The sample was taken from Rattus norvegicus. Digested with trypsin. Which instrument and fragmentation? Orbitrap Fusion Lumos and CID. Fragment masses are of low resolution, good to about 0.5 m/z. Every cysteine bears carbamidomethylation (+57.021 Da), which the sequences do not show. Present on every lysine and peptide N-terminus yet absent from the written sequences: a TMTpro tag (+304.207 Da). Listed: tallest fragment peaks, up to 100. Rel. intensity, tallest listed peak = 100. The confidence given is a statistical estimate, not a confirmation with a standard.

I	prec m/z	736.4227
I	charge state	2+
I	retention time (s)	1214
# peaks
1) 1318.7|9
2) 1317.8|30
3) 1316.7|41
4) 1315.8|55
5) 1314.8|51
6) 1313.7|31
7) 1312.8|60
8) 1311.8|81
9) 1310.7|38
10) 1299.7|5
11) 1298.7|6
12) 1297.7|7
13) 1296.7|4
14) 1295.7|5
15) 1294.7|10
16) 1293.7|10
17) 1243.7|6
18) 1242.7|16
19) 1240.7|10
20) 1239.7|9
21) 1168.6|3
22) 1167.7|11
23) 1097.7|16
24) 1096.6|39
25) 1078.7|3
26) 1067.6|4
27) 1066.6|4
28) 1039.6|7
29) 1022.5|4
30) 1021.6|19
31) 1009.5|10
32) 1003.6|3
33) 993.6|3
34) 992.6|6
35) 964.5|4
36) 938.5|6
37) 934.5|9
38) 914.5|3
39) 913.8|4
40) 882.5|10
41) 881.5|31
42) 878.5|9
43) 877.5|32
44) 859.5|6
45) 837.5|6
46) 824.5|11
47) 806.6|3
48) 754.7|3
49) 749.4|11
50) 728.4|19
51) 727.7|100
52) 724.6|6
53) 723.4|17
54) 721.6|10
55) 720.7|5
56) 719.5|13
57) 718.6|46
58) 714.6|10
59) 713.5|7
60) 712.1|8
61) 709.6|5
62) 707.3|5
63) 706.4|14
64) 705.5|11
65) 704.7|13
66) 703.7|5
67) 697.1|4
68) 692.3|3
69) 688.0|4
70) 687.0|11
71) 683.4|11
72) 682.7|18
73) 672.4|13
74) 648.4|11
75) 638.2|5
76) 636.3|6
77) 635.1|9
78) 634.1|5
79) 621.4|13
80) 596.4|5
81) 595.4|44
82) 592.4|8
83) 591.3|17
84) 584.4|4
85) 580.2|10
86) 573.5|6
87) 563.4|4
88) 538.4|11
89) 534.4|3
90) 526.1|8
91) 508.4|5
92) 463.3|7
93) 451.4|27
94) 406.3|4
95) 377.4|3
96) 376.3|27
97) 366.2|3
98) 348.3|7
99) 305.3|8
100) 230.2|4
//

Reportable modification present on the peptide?
No, there is none to report.

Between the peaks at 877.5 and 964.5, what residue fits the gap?
A residue mass of 87.0, that of serine (S), matches the observed gap of 87.0.

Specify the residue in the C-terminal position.
Lysine (K)

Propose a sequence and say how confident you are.
1. TQTNQSGK (95%)

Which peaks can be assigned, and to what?
b1 = 406.3; y1 = 451.4; y2 = 508.4; b2 = 534.4; y3 = 595.4; y3 13C = 596.4; y4-NH3 = 706.4; y4-NH3 13C = 707.3; y4 = 723.4; y4 13C = 724.6; parent-H2O(2+) = 727.7; b4 = 749.4; y5 = 837.5; b5-H2O = 859.5; b5 = 877.5; b5 13C = 878.5; y6 = 938.5; b6 = 964.5; b7-H2O = 1003.6; b7 = 1021.6; b7 13C = 1022.5; y7 = 1066.6

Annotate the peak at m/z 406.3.
At m/z 406.3: b1, corresponding to the first residue (T), charge 1+.

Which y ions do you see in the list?
y1, y2, y3, y4, y5, y6 and y7.

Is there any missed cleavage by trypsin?
None were missed.